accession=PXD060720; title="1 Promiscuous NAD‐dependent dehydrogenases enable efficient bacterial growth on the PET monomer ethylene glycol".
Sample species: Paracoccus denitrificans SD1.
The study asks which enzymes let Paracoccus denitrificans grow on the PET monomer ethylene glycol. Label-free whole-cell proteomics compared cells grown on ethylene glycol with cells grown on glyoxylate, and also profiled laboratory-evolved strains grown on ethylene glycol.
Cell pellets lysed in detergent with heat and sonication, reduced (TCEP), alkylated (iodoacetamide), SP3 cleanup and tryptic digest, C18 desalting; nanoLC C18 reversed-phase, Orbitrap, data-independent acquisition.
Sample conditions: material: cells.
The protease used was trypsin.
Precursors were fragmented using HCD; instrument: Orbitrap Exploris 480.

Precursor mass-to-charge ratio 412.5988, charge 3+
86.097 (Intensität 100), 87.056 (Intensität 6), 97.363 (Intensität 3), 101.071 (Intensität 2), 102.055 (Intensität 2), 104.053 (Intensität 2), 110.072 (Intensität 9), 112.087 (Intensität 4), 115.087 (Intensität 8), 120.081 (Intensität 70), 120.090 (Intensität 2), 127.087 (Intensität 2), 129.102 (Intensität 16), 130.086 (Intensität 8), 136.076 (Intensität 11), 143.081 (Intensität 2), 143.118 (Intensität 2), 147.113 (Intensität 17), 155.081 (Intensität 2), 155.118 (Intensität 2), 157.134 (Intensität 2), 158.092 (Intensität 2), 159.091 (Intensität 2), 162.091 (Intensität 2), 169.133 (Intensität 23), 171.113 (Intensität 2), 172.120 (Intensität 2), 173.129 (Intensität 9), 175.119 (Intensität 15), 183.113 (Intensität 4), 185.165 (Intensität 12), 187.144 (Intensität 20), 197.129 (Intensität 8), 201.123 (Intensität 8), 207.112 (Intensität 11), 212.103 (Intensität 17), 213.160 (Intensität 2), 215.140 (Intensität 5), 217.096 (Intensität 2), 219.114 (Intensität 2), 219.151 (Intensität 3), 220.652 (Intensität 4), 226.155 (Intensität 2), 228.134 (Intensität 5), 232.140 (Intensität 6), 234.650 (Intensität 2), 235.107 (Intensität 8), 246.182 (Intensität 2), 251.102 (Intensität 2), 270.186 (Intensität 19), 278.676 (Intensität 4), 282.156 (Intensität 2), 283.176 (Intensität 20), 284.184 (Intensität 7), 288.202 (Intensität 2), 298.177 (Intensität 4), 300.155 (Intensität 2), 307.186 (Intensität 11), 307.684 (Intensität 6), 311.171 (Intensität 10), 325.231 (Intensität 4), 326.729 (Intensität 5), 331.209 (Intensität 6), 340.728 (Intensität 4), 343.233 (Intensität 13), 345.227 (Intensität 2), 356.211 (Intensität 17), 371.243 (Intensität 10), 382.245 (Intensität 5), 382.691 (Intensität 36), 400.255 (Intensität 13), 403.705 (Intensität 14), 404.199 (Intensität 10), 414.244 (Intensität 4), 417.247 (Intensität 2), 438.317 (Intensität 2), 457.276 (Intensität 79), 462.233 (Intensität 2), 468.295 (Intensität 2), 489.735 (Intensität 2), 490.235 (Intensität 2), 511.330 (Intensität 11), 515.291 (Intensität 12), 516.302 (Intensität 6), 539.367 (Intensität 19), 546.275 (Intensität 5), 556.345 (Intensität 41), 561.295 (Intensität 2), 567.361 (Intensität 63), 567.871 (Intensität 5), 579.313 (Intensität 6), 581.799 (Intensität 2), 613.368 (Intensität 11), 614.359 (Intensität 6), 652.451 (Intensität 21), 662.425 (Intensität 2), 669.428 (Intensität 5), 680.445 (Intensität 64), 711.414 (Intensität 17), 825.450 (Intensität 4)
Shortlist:
1. TIRPVLVGGPVK (near certain)
Monoisotopic mass: 1234.7761 Da | Share of listed intensity explained: 55% | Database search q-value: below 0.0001 | Measured neutral mass: 1234.775 Da | Stretches of unproven order: none
Matched peaks:
Imm-L/I	86.10
Imm-R-NH3	112.09
GP-CO internal	127.09
y1-H2O	129.10
y1-NH3	130.09
y1	147.11
GP internal	155.08
y3++	172.12
VL-CO internal	185.17
a2	187.14
b2-H2O	197.13
GGP internal	212.10
VL internal	213.16
b2	215.14
b4++	234.65
y2	246.18
y6++	278.68
b5++	284.18
VGGP internal	311.17
b6++	340.73
y3	343.23
b3	371.24
y4-H2O	382.25
y4	400.26
y5	457.28
b4	468.30
y10++	511.33
a5	539.37
y6	556.35
b5	567.36
y11++	567.87
a6	652.45
y7	669.43
b6	680.45